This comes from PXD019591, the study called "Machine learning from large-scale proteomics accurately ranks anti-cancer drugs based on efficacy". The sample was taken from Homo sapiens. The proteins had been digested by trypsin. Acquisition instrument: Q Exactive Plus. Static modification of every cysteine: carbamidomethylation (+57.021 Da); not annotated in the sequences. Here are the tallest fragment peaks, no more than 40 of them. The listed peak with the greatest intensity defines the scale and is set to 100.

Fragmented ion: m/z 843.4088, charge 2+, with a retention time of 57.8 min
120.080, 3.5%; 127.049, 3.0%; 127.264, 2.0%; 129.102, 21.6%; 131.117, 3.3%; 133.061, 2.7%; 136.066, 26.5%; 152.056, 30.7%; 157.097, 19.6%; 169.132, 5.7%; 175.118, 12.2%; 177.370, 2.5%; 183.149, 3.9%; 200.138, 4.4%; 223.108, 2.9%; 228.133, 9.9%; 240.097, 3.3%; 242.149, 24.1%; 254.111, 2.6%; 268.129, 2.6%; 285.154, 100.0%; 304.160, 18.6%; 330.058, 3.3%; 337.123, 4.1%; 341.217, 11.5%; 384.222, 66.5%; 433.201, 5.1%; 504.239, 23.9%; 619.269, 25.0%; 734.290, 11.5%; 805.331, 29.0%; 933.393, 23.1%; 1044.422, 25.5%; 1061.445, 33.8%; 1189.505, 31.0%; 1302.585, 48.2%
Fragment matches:
129.102: a1
157.097: b1
175.118: y1
200.138: internal QV-CO
228.133: internal QV
242.149: internal LQ
268.129: b2-NH3
285.154: b2
304.160: y2
341.217: internal QVL
384.222: b3
433.201: y3
504.239: y4
619.269: y5
734.290: y6
805.331: y7
933.393: y8
1044.422: y9-NH3
1061.445: y9
1189.505: y10
1302.585: y11
Match: [+43.0058]-IQVLQQQADDAEER, highly likely
Chemical formula: C68H112N22O28 | Monoisotopic mass: 1684.8016 Da | Precursor mass error: +0.8 ppm | Backbone bonds with an ion: 13 of 13 | Observed mass: 1684.803 Da | Order not shown by the fragments: none